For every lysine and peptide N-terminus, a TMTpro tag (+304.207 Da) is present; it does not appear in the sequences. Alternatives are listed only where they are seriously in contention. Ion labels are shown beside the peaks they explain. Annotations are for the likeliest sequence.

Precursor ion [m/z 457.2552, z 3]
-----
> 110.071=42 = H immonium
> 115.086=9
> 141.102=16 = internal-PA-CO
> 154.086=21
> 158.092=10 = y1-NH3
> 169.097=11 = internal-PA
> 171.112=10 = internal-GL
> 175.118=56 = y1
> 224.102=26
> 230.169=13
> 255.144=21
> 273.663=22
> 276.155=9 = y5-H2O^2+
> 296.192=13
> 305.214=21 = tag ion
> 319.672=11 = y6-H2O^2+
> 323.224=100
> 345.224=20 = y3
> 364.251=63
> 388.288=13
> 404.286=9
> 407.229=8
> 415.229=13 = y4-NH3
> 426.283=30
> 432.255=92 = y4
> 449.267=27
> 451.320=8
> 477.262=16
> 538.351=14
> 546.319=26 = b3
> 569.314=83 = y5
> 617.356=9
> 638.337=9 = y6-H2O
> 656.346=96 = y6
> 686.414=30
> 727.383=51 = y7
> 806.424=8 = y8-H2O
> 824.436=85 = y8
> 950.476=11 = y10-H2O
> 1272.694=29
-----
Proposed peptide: PGSPASHSGLR [firm]
Modified residues: only the fixed ones | Theoretical neutral mass: 1368.7435 Da | Precursor error: +0.2 ppm | Share of listed intensity explained: 58% | Bond coverage: 7 of 10 | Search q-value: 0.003 | Protein's organism: Mus musculus | Order not shown by the fragments: P1-S3, G9-L10

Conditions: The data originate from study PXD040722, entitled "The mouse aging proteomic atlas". The material is from Mus musculus. Experimental condition: strain: C57BL/6J; genotype: wild type; mixed in run: ages 6, 15, 24 and 30 months. Cleaved with trypsin. The mass spectrometer was Orbitrap Fusion Lumos.